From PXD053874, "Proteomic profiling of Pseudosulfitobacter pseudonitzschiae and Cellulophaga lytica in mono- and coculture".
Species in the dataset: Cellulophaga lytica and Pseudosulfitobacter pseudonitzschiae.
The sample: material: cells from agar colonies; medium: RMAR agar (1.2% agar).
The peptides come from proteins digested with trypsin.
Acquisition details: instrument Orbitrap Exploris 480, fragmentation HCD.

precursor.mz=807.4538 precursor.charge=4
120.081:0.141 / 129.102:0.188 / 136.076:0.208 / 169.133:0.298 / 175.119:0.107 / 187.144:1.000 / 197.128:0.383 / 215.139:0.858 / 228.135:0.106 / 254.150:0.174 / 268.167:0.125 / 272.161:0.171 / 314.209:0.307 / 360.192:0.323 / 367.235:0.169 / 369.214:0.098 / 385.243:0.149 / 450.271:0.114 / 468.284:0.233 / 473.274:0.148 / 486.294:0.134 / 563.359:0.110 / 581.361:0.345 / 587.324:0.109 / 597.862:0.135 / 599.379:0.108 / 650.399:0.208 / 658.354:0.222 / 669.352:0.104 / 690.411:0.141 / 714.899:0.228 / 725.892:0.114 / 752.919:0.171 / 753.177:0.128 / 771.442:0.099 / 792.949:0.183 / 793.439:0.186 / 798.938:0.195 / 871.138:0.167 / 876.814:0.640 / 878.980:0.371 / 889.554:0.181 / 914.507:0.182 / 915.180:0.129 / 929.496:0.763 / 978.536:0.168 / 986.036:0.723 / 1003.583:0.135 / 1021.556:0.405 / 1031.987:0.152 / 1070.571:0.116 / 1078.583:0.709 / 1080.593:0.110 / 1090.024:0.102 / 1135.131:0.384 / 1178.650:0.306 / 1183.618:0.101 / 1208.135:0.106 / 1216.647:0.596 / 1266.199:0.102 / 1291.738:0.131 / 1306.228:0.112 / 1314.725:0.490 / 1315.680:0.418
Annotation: {"175.119": "y1 +R", "650.399": "y5", "978.536": "y8 +VND", "1178.650": "y10 +VT", "1291.738": "y11 +L", "714.899": "y12^2 +H", "792.949": "y14^2 +GV", "878.980": "y16^2 +GN(deam)", "929.496": "y17^2 +T", "986.036": "y18^2 +L", "1021.556": "y19^2 +A", "1078.583": "y20^2 +N", "1135.131": "y21^2 +L", "1216.647": "y22^2 +Y", "1266.199": "y23^2 +V", "1314.725": "y24^2 +P", "876.814": "y24^3", "914.507": "y25^3 +L", "215.139": "b2 +TL", "314.209": "b3 +V", "385.243": "b4 +A", "486.294": "b5 +T", "599.379": "b6 +L", "1208.135": "y22-17^2", "197.128": "b2-18", "367.235": "b4-18", "468.284": "b5-18", "581.361": "b6-18", "187.144": "a2", "228.135": "int LN", "254.150": "int VAT-18", "272.161": "int VAT", "360.192": "int PVY", "473.274": "int LPVY", "587.324": "int PVYLN", "658.354": "int PVYLNA", "136.076": "immonium Y"}
Top candidate: TLVATLPVYLNALTGN(deam)GVHLVTVNDYLAKR - probable
Mods: deamidation on N16; Monoisotopic mass: 3225.7761 Da; Precursor error: +3.1 ppm; Matched intensity: 75%; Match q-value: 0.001; From protein: Protein translocase subunit SecA (secA, F0RFD6); Residues: 199-228